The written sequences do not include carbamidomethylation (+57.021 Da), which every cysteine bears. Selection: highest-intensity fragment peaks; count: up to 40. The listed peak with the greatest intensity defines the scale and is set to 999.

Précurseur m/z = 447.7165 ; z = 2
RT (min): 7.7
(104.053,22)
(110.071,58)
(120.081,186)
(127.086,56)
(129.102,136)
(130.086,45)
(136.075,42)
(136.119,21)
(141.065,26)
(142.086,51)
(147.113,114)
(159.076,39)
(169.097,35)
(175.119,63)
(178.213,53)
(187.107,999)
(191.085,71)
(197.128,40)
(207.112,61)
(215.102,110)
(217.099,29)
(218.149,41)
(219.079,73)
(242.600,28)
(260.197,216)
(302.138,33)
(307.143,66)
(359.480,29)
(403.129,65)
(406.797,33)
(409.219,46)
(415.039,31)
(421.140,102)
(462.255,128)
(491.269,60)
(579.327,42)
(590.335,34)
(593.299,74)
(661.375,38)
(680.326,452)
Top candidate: DVSMSDLK
P(correct): 98%
Matched intensity: 67%
Cleavages seen: 5 of 7
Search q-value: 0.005
Precursor neutral mass: 893.418 Da
Residues whose order the peaks leave open: D1-V2, S5-D6
Peaks accounted for:
187.107: a2
680.326: y6
260.197: y2
129.102: y1-H2O
462.255: y4
147.113: y1
215.102: b2
421.140: int SMSD
593.299: y5
219.079: int SM
191.085: int SM-CO
130.086: y1-NH3
302.138: b3
104.053: Imm-M

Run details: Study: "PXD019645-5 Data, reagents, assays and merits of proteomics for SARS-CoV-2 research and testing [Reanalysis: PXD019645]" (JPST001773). Digest: trypsin. Data acquired on Orbitrap Fusion Lumos.